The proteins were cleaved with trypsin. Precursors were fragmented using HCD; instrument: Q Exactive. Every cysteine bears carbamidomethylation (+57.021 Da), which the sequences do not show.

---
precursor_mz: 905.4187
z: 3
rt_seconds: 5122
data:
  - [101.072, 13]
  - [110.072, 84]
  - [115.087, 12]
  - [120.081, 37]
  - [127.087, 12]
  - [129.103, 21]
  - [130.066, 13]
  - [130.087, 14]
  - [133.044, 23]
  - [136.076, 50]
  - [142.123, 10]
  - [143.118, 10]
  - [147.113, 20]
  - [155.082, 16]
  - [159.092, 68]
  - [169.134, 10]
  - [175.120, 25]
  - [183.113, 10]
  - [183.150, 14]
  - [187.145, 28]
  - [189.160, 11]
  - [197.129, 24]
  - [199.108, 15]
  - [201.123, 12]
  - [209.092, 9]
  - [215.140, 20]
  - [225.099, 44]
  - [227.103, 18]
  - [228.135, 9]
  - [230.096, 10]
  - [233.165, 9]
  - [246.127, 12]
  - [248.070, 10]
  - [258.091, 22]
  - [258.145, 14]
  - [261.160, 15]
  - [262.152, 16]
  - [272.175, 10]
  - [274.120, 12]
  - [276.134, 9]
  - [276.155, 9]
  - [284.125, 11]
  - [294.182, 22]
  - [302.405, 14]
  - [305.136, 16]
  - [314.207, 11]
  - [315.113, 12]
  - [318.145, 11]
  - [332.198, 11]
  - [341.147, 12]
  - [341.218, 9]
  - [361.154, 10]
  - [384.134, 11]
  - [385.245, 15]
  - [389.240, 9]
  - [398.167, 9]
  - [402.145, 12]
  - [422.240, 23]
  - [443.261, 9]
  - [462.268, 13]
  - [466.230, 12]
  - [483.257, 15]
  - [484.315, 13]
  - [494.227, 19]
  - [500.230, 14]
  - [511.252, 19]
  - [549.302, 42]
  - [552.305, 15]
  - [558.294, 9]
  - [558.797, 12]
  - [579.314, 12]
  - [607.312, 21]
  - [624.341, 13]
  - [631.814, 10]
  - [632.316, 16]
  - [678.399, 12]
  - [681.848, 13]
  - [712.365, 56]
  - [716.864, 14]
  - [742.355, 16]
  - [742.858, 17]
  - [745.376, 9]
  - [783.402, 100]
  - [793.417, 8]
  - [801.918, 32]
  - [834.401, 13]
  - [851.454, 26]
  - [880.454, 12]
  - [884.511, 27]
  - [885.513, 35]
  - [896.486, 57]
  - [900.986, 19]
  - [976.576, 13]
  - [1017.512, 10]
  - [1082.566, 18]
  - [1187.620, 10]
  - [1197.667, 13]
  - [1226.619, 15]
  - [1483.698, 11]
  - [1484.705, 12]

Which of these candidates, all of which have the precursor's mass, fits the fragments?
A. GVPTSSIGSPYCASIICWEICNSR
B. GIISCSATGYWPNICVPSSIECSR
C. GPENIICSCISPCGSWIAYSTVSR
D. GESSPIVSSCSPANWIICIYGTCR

The answer is C.

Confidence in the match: 0.99
Identified fragments:
- a2, 127.087
- immonium C(cam), 133.044
- immonium Y, 136.076
- b2, 155.082
- immonium W, 159.092
- y1, 175.120
- y2, 262.152
- b3, 284.125
- internal PCG, 315.113
- internal PEN, 341.147
- internal NII, 341.218
- internal ICS, 361.154
- b4, 398.167
- internal SPCG, 402.145
- y4, 462.268
- a5, 483.257
- b5-NH3, 494.227
- b5, 511.252
- y5, 549.302
- b6-NH3, 607.312
- b6, 624.341
- y6, 712.365
- y13++, 742.355
- y13++ iso1, 742.858
- y7, 783.402
- y8, 896.486
- y9, 1082.566
- y11, 1226.619
- y13, 1483.698
- y13 iso1, 1484.705